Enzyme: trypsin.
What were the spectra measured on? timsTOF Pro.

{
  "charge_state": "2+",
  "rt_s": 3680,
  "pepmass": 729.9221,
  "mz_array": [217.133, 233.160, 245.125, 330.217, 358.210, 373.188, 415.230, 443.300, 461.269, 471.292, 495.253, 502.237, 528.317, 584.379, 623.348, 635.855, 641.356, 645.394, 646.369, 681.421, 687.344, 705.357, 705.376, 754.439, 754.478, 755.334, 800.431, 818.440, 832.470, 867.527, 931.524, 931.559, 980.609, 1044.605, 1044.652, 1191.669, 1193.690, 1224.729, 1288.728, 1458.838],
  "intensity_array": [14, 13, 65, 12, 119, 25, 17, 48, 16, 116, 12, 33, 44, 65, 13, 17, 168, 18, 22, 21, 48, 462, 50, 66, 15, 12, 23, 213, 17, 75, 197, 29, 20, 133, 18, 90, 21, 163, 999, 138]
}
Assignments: 461.269 (y4), 705.357 (y6), 818.440 (y7), 931.524 (y8), 1044.605 (y9), 1191.669 (y10), 1288.728 (y11), 415.230 (b4), 528.317 (b5), 754.478 (b7), 641.356 (y6-CH4SO), 687.344 (y6-H2O), 754.439 (y7-CH4SO), 800.431 (y7-H2O), 867.527 (y8-CH4SO), 980.609 (y9-CH4SO), 1224.729 (y11-CH4SO), 1458.838 (prec), 217.133 (internal PF-CO), 245.125 (internal PF), 358.210 (internal PFI), 373.188 (internal PM[+15.9949]K), 471.292 (internal PFII), 584.379 (internal PFIII)
Top candidate: AVPFIIIPM[+15.9949]KEGK - 0.99
PTMs: oxidation on M9
Elemental formula: C69H115N15O17S
Calculated monoisotopic mass: 1457.8316 Da
Error: -1.3 ppm
Share of listed intensity explained: 90%